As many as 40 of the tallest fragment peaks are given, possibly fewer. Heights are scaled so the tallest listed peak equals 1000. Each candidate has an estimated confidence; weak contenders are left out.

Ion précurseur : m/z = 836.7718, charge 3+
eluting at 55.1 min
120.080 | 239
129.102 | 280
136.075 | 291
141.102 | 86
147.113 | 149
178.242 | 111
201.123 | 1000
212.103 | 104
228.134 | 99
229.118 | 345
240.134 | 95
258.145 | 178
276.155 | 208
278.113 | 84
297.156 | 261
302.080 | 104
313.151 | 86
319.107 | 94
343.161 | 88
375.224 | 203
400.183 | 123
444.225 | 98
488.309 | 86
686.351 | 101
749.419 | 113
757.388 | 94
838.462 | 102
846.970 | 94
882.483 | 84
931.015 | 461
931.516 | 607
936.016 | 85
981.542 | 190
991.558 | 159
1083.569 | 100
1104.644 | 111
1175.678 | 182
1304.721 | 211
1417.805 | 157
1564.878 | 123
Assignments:
m/z 201.123: a2
m/z 931.516: y16 2+ isotope
m/z 931.015: y16 2+
m/z 229.118: b2
m/z 129.102: y1-H2O
m/z 297.156: int. PAQ
m/z 120.080: immonium F
m/z 1304.721: y11
m/z 276.155: y2
m/z 375.224: y3
m/z 981.542: y17 2+
m/z 1175.678: y10
m/z 258.145: y2-H2O
m/z 991.558: y8
m/z 1417.805: y12
m/z 147.113: y1
m/z 1564.878: y13
m/z 400.183: b4
m/z 749.419: y6
m/z 1104.644: y9
m/z 838.462: y14-NH3 2+
m/z 686.351: int. PAQFLE
m/z 1083.569: y19 2+
m/z 228.134: int. LN
m/z 444.225: int. PAQF
m/z 846.970: y14 2+
m/z 319.107: int. NGM[+15.9949]
m/z 343.161: b3
m/z 488.309: y4
m/z 882.483: y15 2+
Leading candidate: DLNGM[+15.9949]TPAQFLEALNKNFIVEK
Confidence: highly likely
Other candidates: nothing close
Modified residues: oxidation on M5; Molecular formula: C112H178N28O35S; Monoisotopic mass: 2507.2730 Da; Bond coverage: 18 of 21; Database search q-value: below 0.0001; Measured neutral mass: 2507.294 Da; Order not shown by the fragments: D1-L2, N15-K16, N17-F18

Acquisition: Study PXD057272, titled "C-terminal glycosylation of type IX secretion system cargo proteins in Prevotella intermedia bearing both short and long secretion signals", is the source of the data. The sample was prepared from Prevotella intermedia ATCC 25611 = DSM 20706. Sample details: strain: ATCC 25611; medium: brain-heart infusion and tryptic soy broth with hemin, vitamin K and cysteine; time: 24 h growth. For digestion, trypsin was used. The peptides were measured on Orbitrap Fusion Lumos.